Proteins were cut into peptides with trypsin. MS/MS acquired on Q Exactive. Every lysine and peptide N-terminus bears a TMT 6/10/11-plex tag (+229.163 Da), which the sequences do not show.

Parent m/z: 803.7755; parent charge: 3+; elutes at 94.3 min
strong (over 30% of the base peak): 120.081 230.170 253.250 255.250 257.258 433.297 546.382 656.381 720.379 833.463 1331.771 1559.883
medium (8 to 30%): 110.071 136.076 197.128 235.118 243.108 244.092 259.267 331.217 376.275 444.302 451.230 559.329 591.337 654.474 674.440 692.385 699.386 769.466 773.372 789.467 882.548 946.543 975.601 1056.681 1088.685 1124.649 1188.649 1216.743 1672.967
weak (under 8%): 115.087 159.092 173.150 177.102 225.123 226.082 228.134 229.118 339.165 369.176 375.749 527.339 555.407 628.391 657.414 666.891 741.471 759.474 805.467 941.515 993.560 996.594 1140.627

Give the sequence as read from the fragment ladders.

In neutral form, the 3+ precursor at m/z 803.7755 has a mass of 2408.305 Da.

y series, read from the C-terminus, starting from water plus a proton (19.018):
y1 376.275: +357.257 = K(+229.16)
y2 433.297: +57.022 = G
y3 546.382: +113.085 = L/I
y4 674.440: +128.058 = Q
y5 789.467: +115.027 = D
y7 993.560: +204.093 = tentatively F + G, order unknown
Difference between MH+ and the last y ion: 1415.75 = an unassigned stretch

The b series is read from the N-terminus and starts from a proton (1.007):
b1 331.217: +330.210 = T with the terminal +229.16
b2 444.302: +113.085 = L/I
b3 591.337: +147.035 = M(+15.99)
b4 720.379: +129.042 = E
b5 833.463: +113.084 = L/I
b6 946.543: +113.080 = L/I
b8 1188.649: +242.106 = tentatively N + Q, order unknown

From b 1188.649, y 993.560 and the neutral mass: 228.11 = tentatively D + L/I, or E + V, or M + P, order unknown

Reading, N- to C-terminus: TLM[Oxidation]ELL<gap 242.106><gap 228.11><gap 204.093>DQLGK (unresolved stretches are given as masses). L = Leu or Ile.

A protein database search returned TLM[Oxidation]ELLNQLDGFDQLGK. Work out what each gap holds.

242.106 Da is NQ, whose residues add up to 242.102.
228.11 Da is LD, whose residues add up to 228.111.
204.093 Da is GF, whose residues add up to 204.090.
Its calculated mass is 2408.303 Da, and the precursor gives 2408.305.

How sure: 99%
Assignments: {"y2+": 433.297, "b4+": 720.379, "imm F": 120.081, "b5+": 833.463, "cleaved tag": 230.170, "y3+": 546.382, "b4-CH4SO+": 656.381, "y1+": 376.275, "b6+": 946.543, "b5-CH4SO+": 769.466, "b2+": 444.302, "y5+": 789.467, "b6-CH4SO+": 882.548, "b3+": 591.337, "b8+": 1188.649, "b8-CH4SO+": 1124.649, "y4+": 674.440, "b1+": 331.217, "a4+": 692.385, "b3-CH4SO+": 527.339, "y4-NH3+": 657.414, "b7-CH4SO+": 996.594, "a5+": 805.467, "y7+": 993.560}